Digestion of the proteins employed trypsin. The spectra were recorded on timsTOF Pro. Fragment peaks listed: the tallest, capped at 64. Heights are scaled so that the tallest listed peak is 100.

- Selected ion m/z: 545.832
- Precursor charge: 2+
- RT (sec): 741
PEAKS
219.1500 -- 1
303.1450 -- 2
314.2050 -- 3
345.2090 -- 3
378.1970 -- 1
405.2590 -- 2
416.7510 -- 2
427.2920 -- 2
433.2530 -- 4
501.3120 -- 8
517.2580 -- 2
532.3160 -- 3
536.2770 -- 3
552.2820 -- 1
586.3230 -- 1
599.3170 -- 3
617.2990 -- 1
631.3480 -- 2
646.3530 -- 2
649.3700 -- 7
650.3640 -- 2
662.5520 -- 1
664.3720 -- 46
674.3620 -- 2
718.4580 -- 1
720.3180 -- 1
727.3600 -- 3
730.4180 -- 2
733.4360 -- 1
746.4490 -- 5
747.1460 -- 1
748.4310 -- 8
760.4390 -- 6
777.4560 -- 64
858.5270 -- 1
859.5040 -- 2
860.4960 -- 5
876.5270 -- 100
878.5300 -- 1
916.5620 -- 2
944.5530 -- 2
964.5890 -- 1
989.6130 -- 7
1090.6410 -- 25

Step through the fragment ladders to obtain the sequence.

The precursor at m/z 545.832, charge 2+, has a neutral mass of 1089.649 Da.

y series, read from the C-terminus, starting from water plus a proton (19.018):
y? 345.2090: +326.1912 = a gap, left open
y? 501.3120: +156.1030 = R
y? 664.3720: +163.0600 = Y
y? 777.4560: +113.0840 = L/I
y? 876.5270: +99.0710 = V
y? 989.6130: +113.0860 = L/I
Last y -> MH+ (whole peptide): 101.04 = T

Start at 1.007 (a proton) and follow the b series from the N-terminus:
b? 314.2050: +313.1977 = a gap, left open
b? 427.2920: +113.0870 = L/I
b? 746.4490: +319.1570 = possibly R + Y (order not shown)
b? 944.5530: +198.1040 = possibly P + T (order not shown)
The last b ion falls 128.09 short of MH+ minus water, which corresponds to K

What the steps support is TLVLYR[gap 198.1040]K; they leave the rest open. L stands for leucine or isoleucine, which have the same mass.

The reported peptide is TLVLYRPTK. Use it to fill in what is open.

- PT: calculated 198.100, observed 198.1040
Peptide mass: 1089.655 Da (calculated).

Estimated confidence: secure
Explained peaks:
b3: 314.2050
y3: 345.2090
b4: 427.2920
int. LYR: 433.2530
y4: 501.3120
y5-H2O: 646.3530
y5: 664.3720
a6: 718.4580
b6: 746.4490
y6-NH3: 760.4390
y6: 777.4560
y7-H2O: 858.5270
y7-NH3: 859.5040
y7: 876.5270
a8: 916.5620
b8: 944.5530
y8: 989.6130